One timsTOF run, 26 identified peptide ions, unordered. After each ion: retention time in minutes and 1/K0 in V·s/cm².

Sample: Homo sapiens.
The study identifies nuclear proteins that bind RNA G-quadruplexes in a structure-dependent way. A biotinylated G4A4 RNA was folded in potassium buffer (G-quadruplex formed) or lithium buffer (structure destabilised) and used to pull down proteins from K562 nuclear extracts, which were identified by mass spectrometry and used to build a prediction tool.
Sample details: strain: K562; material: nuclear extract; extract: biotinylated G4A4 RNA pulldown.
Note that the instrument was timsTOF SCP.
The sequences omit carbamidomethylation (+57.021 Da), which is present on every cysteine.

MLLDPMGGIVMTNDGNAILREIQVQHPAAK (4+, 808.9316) RT 41.3 min; 1/K0 = 1.048
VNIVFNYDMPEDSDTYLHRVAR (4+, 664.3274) RT 30.5 min; 1/K0 = 0.896
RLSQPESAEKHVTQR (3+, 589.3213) RT 8.1 min; 1/K0 = 0.876
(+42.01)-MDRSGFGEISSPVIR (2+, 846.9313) RT 31.0 min; 1/K0 = 1.073
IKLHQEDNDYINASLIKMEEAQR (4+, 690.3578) RT 26.9 min; 1/K0 = 0.945
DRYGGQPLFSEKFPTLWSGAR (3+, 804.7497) RT 34.1 min; 1/K0 = 0.925
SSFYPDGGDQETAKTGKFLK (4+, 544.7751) RT 19.6 min; 1/K0 = 0.858
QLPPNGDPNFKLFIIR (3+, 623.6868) RT 33.7 min; 1/K0 = 0.800
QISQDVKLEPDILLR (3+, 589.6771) RT 30.2 min; 1/K0 = 0.863
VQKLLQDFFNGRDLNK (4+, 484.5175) RT 29.8 min; 1/K0 = 0.782
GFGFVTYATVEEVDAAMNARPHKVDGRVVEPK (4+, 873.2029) RT 33.7 min; 1/K0 = 1.031
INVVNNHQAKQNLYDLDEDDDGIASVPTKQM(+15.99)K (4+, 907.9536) RT 21.8 min; 1/K0 = 1.013
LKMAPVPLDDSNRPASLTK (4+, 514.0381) RT 20.2 min; 1/K0 = 0.834
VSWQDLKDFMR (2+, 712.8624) RT 35.8 min; 1/K0 = 1.023
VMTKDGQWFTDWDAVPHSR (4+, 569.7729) RT 29.5 min; 1/K0 = 0.841
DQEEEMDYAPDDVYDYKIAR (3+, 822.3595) RT 28.2 min; 1/K0 = 0.925
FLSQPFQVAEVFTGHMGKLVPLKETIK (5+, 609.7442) RT 40.1 min; 1/K0 = 0.898
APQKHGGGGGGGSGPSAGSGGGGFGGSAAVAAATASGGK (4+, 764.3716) RT 17.0 min; 1/K0 = 0.993
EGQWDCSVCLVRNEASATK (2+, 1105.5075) RT 25.1 min; 1/K0 = 1.248
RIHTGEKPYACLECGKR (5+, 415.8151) RT 10.9 min; 1/K0 = 0.753
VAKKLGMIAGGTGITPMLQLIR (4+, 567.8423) RT 33.7 min; 1/K0 = 0.877
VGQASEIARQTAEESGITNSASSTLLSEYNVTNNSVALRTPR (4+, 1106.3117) RT 32.4 min; 1/K0 = 1.184
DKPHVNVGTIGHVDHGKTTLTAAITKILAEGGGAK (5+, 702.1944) RT 30.1 min; 1/K0 = 0.985
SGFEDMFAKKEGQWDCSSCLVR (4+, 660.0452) RT 30.5 min; 1/K0 = 0.847
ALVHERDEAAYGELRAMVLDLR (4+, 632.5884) RT 34.2 min; 1/K0 = 0.892
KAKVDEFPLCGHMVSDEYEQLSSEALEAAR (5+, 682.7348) RT 34.4 min; 1/K0 = 0.969